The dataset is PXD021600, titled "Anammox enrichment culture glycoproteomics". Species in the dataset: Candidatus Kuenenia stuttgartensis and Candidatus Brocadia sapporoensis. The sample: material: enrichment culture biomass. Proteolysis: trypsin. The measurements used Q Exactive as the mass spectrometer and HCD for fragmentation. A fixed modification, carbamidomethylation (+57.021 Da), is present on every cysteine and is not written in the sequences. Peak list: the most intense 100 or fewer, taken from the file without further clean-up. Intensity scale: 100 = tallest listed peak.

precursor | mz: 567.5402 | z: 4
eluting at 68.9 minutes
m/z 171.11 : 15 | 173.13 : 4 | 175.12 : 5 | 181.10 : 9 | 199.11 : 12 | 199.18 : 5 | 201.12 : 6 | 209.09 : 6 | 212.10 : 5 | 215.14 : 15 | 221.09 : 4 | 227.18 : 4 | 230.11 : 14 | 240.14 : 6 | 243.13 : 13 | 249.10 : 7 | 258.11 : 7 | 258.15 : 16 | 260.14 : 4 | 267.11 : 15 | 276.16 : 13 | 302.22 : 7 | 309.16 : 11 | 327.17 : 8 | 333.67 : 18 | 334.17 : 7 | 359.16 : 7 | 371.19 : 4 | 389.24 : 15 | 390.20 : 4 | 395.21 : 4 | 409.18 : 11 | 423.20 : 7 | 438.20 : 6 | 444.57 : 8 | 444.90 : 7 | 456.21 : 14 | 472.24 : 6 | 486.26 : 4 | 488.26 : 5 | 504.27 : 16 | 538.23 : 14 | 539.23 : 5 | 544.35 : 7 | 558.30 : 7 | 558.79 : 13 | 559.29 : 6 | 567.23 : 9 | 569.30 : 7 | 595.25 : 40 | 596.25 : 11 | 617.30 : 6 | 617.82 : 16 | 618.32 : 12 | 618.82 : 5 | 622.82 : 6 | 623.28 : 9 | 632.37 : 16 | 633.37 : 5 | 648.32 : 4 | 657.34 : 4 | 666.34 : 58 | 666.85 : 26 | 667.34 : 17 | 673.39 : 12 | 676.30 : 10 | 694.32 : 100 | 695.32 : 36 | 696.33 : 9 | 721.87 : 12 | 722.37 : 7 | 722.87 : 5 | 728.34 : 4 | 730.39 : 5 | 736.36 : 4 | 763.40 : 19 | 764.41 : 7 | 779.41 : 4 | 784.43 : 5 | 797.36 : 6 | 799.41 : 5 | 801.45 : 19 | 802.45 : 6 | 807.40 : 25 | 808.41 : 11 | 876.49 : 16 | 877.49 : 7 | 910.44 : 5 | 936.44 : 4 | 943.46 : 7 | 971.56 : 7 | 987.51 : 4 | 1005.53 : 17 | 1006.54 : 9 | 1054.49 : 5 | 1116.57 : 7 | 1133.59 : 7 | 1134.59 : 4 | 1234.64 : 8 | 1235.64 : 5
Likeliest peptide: AAEHEGVIEPTQELMKDIEK (high)
Elemental formula: C97H159N25O35S; Mass error: +7.3 ppm; Intensity explained: 69%; Cleavages seen: 15 of 19; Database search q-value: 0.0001
Peak assignments: 276.16 (y2 +EK) | 389.24 (y3 +I) | 504.27 (y4 +D) | 632.37 (y5 +K) | 763.40 (y6 +M) | 876.49 (y7 +L) | 1005.53 (y8 +E) | 1133.59 (y9 +Q) | 1234.64 (y10 +T) | 617.82 (y10 2+) | 444.57 (y11 3+ +P) | 558.30 (y14 3+ +VIE) | 409.18 (b4) | 538.23 (b5 +E) | 595.25 (b6 +G) | 694.32 (b7 +V) | 807.40 (b8 +I) | 936.44 (b9 +E) | 258.15 (y2-H2O) | 987.51 (y8-H2O) | 1116.57 (y9-NH3) | 558.79 (y9-NH3 2+) | 657.34 (y11-H2O 2+) | 721.87 (y12-H2O 2+) | 676.30 (b7-H2O) | 171.11 (int(PT-CO)) | 181.10 (int(PT-H2O)) | 199.11 (int(PT)) | 212.10 (int(TQ-H2O)) | 215.14 (int(IE-CO)) | 230.11 (int(TQ)) | 243.13 (int(IE)) | 249.10 (int(EH-H2O)) | 258.11 (int(QE)) | 260.14 (int(MK)) | 267.11 (int(EH)) | 309.16 (int(PTQ-H2O)) | 327.17 (int(PTQ)) | 359.16 (int(TQE)) | 371.19 (int(QEL)) | 423.20 (int(HEGV)) | 456.21 (int(EPTQ)) | 488.26 (int(LMKD)) | 569.30 (int(PTQEL)) | 444.90 (y11 3+ isotope) | 539.23 (b5 isotope) | 559.29 (y9-NH3 2+ isotope) | 596.25 (b6 isotope) | 618.32 (y10 2+ isotope) | 618.82 (y10 2+ 2nd isotope) | 633.37 (y5 isotope) | 695.32 (b7 isotope) | 696.33 (b7 2nd isotope) | 722.37 (y12-H2O 2+ isotope) | 722.87 (y12-H2O 2+ 2nd isotope) | 764.41 (y6 isotope) | 808.41 (b8 isotope) | 877.49 (y7 isotope) | 1006.54 (y8 isotope) | 1134.59 (y9 isotope) | 1235.64 (y10 isotope)